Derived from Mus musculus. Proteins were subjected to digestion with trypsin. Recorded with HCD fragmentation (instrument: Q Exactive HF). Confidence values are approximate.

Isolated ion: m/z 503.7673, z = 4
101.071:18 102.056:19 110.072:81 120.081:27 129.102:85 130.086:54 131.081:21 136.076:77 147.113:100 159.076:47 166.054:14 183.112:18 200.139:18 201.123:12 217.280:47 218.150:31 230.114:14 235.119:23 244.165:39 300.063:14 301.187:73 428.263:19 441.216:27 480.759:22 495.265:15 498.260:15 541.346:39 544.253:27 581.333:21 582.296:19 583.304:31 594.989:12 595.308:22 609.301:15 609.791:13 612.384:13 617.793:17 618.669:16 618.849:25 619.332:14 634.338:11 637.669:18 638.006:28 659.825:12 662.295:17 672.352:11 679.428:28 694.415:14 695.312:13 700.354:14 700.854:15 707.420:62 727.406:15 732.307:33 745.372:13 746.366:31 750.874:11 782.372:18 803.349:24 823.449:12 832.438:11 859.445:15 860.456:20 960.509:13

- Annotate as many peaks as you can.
  101.071 (imm(Q)), 102.056 (imm(E)), 110.072 (imm(H)), 129.102 (y1-H2O), 130.086 (y1-NH3), 131.081 (a2), 136.076 (imm(Y)), 147.113 (y1), 159.076 (b2), 200.139 (y2-H2O), 201.123 (y2-NH3), 218.150 (y2), 230.114 (b3), 480.759 (y8 2+), 581.333 (y5), 594.989 (y15 3+), 595.308 (b11 2+), 618.669 (y16 3+), 634.338 (y11 2+), 637.669 (y17 3+), 638.006 (y17 3+ iso1), 659.825 (b12 2+), 694.415 (y6), 745.372 (b7), 750.874 (b14-H2O 2+), 823.449 (y7), 960.509 (y8)

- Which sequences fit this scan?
  TGALQHHHAVHEISYIAK
Certainty: 99%

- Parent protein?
  Disabled homolog 1 (Dab1, P97318), residues 101 to 118.

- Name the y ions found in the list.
  y1, y2, y5, y6, y7, y8, y11, y15, y16 and y17.

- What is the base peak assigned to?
  m/z 147.113 is due to y1, that is, the last residue (K), charge 1+.